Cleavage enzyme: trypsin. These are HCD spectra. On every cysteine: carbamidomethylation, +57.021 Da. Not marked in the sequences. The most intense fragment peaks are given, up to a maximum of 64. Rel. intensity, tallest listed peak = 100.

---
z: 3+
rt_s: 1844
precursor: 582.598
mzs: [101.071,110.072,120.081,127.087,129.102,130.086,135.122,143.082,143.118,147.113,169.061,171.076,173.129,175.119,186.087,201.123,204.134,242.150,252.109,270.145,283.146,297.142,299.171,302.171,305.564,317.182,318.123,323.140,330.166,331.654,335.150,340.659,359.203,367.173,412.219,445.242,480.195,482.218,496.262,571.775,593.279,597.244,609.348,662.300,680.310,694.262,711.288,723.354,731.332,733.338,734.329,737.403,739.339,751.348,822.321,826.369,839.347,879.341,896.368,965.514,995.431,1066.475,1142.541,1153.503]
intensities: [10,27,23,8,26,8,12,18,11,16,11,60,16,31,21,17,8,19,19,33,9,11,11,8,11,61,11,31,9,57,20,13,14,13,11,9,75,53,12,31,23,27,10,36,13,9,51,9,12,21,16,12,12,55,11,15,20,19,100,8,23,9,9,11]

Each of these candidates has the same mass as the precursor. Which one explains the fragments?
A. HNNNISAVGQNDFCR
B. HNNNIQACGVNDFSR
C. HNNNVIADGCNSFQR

The peptide is HNNNISAVGQNDFCR (A). b and y ions matched to peaks: 17 for A, 6 for B and 3 for C.

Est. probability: 99%
What each peak is: 101.071 Q immonium, 110.072 H immonium, 120.081 F immonium, 173.129 int(IS-28), 175.119 y1, 186.087 int(GQ), 201.123 int(IS), 252.109 b2, 297.142 b5^2, 318.123 y2-17, 331.654 b6-18^2, 335.150 y2, 340.659 b6^2, 367.173 b7-18^2, 480.195 b4, 482.218 y3, 593.279 b5, 597.244 y4, 662.300 b6-18, 680.310 b6, 694.262 y5-17, 711.288 y5, 723.354 a7, 733.338 b7-18, 751.348 b7, 822.321 y6-17, 839.347 y6, 879.341 y7-17, 896.368 y7, 995.431 y8, 1066.475 y9, 1153.503 y10